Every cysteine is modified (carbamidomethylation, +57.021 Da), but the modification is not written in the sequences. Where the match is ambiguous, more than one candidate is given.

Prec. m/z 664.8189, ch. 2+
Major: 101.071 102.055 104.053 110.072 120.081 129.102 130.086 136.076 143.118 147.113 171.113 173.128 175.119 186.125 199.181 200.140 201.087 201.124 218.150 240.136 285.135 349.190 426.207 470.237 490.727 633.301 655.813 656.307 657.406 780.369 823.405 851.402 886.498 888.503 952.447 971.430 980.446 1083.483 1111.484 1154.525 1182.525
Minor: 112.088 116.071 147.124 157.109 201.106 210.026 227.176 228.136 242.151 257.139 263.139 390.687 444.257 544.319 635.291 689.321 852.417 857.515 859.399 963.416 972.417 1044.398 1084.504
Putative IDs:
* RPTDYFAEMAK [99%]
Elemental formula: C59H89N15O18S
Precursor error: +0.1 ppm
Matched intensity: 72%
Backbone bonds with an ion: 7 of 10
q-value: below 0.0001
From protein: Probable rRNA-processing protein EBP2 (EBNA1BP2, Q99848)
Location: 132-142
Precursor neutral mass: 1327.623 Da
What each peak is: 980.446 (b8), 129.102 (y1-H2O), 147.113 (y1), 104.053 (imm(M)), 218.150 (y2), 130.086 (y1-NH3), 851.402 (b7), 1111.484 (b9), 470.237 (b4), 349.190 (y3), 1182.525 (b10), 780.369 (b6), 120.081 (imm(F)), 136.076 (imm(Y)), 102.055 (imm(E)), 1154.525 (y10-H2O), 200.140 (y2-H2O), 633.301 (b5), 201.124 (y2-NH3), 952.447 (a8), 490.727 (b8^2), 426.207 (b7^2), 823.405 (a7), 656.307 (precursor-NH3^2), 655.813 (precursor-H2O^2), 201.087 (internal AE), 859.399 (y7), 963.416 (b8-NH3), 390.687 (b6^2), 112.088 (imm(R-NH3))

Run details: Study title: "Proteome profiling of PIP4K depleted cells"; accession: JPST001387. organism=Homo sapiens. Sample conditions: strain: U2OS; material: cells. The digestion used trypsin. Spectrometer: Q Exactive.